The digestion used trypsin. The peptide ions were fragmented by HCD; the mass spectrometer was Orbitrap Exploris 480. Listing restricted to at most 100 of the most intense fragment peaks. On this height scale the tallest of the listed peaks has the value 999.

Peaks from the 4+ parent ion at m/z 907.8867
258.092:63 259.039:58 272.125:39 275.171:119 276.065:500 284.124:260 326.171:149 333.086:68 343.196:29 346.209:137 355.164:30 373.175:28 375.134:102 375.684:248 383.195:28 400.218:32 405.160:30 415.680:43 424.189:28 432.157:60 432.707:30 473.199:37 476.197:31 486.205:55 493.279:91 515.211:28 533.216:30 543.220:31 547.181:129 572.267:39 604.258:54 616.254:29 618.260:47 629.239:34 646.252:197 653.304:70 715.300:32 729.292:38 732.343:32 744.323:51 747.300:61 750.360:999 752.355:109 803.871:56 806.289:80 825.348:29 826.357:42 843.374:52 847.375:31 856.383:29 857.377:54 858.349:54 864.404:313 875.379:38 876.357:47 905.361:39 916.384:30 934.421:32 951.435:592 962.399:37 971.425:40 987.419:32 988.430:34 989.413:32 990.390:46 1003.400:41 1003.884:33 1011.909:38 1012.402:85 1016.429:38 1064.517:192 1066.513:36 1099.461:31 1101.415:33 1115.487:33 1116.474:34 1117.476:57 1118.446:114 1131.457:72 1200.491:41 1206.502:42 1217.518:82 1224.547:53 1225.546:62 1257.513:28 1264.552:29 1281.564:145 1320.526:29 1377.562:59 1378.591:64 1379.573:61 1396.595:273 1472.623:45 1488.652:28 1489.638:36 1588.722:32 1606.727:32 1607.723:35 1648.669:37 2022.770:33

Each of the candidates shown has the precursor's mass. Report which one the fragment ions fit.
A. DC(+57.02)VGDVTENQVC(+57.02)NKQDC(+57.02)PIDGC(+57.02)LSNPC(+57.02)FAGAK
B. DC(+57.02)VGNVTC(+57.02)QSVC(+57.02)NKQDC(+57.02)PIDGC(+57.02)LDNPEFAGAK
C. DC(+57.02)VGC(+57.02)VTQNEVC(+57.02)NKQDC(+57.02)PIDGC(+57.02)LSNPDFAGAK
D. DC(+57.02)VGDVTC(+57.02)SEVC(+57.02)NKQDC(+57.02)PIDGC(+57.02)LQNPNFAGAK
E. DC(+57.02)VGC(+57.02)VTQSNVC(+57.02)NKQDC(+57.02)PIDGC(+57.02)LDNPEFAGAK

Answer: A
b and y ions matched: 29 for A, 7 for B, 6 for C, 9 for D and 7 for E.

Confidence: 99%
Explained peaks: 750.360 y7, 951.435 y9, 276.065 b2, 864.404 y8, 1396.595 y13, 375.684 y7^2, 646.252 b6, 1064.517 y10, 326.171 internal PID, 1281.564 y12, 346.209 y4, 547.181 b5, 275.171 y3, 1118.446 b10, 375.134 b3, 493.279 y5, 1012.402 b17^2 iso1, 1217.518 b11, 653.304 y6, 333.086 internal DGC(+57.02), 1378.591 y13-H2O, 258.092 internal C(+57.02)P, 1225.546 y11 iso1, 1379.573 y13-NH3, 747.300 b7, 432.157 b4, 1377.562 b12, 1117.476 y20-H2O^2, 803.871 y15^2, 486.205 internal DC(+57.02)PI, 604.258 y11-NH3^2, 1224.547 y11, 876.357 b8, 990.390 b9, 1206.502 y21^2, 1003.400 b17-NH3^2, 1200.491 b11-NH3, 272.125 internal VGD, 729.292 b7-H2O, 875.379 y16-NH3^2, 1011.909 b17^2, 473.199 internal TENQ, 1607.723 y15 iso1, 1101.415 b10-NH3, 2022.770 b17, 1588.722 y15-H2O, 1606.727 y15, 934.421 y9-NH3, 476.197 internal PC(+57.02)FA, 543.220 internal PIDGC(+57.02), 847.375 y8-NH3, 533.216 internal PC(+57.02)FAG, 432.707 y8^2, 405.160 internal PC(+57.02)F, 1264.552 y12-NH3, 383.195 internal PIDG, 373.175 internal GDVT, 424.189 y8-NH3^2